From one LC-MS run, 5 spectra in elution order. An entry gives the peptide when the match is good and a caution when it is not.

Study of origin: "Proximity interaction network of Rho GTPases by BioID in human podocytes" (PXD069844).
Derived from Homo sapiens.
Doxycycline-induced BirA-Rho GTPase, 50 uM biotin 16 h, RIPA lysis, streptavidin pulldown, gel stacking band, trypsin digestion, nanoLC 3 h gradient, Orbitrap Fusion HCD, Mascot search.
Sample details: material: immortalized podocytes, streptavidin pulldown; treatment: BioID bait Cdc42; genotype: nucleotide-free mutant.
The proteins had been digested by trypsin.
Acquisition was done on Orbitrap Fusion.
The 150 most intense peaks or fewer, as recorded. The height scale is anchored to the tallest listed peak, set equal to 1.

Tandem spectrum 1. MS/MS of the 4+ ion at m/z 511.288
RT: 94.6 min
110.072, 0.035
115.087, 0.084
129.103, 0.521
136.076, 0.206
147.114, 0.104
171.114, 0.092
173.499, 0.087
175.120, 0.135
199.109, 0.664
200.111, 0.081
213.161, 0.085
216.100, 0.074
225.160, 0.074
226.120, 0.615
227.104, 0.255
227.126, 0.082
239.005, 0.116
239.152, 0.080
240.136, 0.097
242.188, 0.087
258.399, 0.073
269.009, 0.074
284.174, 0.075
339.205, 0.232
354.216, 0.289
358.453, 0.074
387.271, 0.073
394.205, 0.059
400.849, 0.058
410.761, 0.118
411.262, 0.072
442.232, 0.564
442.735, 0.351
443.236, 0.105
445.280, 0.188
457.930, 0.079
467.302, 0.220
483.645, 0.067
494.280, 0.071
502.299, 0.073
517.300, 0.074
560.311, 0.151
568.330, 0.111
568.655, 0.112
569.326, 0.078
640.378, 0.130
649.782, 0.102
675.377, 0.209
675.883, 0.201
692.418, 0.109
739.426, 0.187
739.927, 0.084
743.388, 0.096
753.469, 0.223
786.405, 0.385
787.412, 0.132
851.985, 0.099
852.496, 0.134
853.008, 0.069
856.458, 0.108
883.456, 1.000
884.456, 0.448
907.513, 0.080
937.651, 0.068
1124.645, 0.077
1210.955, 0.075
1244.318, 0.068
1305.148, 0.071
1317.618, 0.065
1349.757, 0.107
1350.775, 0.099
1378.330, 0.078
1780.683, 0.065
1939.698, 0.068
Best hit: no peptide assigned

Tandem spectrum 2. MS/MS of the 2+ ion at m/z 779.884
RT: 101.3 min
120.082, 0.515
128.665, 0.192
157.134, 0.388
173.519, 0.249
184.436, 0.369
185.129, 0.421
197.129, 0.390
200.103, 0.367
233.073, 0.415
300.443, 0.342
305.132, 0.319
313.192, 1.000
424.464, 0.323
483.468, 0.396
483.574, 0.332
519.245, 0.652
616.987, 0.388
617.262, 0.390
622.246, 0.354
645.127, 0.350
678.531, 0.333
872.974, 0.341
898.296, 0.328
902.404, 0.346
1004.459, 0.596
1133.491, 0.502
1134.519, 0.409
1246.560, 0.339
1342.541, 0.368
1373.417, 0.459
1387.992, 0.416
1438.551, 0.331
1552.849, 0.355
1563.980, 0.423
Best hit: IAQLEEQLDNET(+27.99)K
P(correct): 0.40
Also possible: another sequence or form (0.60)
Explained peaks:
ion	m/z
y4	519.245
y8	1004.459
y9	1133.491
y10	1246.560
b2	185.129
b3	313.192
a2	157.134

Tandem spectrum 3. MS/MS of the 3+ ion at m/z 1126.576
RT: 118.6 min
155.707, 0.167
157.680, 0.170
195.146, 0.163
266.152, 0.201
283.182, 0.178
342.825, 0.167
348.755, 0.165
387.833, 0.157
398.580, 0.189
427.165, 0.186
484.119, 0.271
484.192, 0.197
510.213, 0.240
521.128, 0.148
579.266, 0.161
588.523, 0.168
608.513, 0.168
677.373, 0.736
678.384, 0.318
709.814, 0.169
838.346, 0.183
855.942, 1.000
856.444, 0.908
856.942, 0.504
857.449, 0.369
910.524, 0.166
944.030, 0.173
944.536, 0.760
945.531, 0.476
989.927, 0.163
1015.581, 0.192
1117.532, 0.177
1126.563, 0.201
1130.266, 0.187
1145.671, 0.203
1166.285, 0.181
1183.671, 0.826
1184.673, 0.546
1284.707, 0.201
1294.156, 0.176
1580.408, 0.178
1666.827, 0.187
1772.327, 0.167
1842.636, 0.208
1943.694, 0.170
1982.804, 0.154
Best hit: GAPSPGVLGPHASEPQLAPPAC(+58.01)TPAAPAVPGPPGPR as its M+1 isotope
P(correct): 0.60
Also possible: another sequence or form (0.40)
Explained peaks:
ion	m/z
y7	677.373
y10	944.536
y11	1015.581
y13	1183.671
y14	1284.707
y18^2+	855.942
b18	1666.827
internal-APP	266.152
internal-PPAC(+58.01)	427.165
y18^2+ M+1	856.444
y18^2+ M+2	856.942
y18^2+ M+3	857.449
y10 M+1	945.531
y13 M+1	1184.673

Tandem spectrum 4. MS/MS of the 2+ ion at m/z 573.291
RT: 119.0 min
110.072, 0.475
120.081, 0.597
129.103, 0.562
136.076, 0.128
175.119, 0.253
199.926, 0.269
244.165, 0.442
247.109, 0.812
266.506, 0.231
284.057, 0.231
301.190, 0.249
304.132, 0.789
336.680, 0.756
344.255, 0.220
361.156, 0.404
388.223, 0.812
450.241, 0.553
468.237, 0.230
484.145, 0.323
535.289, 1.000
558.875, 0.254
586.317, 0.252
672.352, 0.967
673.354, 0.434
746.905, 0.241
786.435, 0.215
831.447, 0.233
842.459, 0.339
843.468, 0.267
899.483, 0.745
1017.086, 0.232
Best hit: (+27.99)-FAGGLHFSGPK
P(correct): 0.90
Also possible: nothing close
Protein match: Neuroblast differentiation-associated protein AHNAK (AHNAK, Q09666); Order taken from the database: F1-A2, P10-K11
Explained peaks:
ion	m/z
y2	244.165
y3	301.190
y4	388.223
y5	535.289
y6	672.352
y6^2+	336.680
y8	842.459
y9	899.483
y9^2+	450.241
b2	247.109
b3	304.132
b4	361.156
y1-18	129.103
H immonium	110.072
F immonium	120.081
y6 M+1	673.354
y8 M+1	843.468

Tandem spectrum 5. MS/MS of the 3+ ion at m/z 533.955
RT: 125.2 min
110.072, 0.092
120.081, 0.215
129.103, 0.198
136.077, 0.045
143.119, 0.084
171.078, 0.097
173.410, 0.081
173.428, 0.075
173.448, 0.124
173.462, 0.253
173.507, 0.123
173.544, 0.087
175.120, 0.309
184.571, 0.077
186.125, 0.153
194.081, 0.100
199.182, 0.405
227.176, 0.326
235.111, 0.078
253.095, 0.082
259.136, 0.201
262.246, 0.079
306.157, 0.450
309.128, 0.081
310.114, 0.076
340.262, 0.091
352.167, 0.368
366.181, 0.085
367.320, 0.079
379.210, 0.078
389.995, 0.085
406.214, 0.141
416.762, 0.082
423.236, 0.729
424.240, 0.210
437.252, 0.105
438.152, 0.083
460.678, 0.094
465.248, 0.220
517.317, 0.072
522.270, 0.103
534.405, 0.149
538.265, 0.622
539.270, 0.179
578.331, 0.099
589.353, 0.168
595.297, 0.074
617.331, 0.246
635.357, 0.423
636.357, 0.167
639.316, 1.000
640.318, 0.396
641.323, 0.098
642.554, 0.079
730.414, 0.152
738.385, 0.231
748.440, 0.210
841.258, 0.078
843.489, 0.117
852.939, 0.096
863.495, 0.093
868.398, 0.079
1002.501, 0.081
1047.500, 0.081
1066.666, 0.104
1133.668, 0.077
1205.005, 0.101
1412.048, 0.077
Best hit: (+27.99)-VSHLLGINVTDFTR
P(correct): 0.70
Also possible: VS(+27.99)HLLGINVTDFTR (0.15); another sequence or form (0.15)
These differ only in where the modification sits.
Protein match: Myosin-9 (MYH9, P35579)
Explained peaks for the first candidate:
ion	m/z
y1	175.120
y3	423.236
y4	538.265
y5	639.316
y6	738.385
b3	352.167
b4	465.248
b5	578.331
b6	635.357
b7	748.440
y2-17	259.136
y3-17	406.214
b7-18	730.414
a4	437.252
internal-LL-28	199.182
internal-LL	227.176
H immonium	110.072
F immonium	120.081
y3 M+1	424.240
y4 M+1	539.270
b6 M+1	636.357
y5 M+1	640.318
y5 M+2	641.323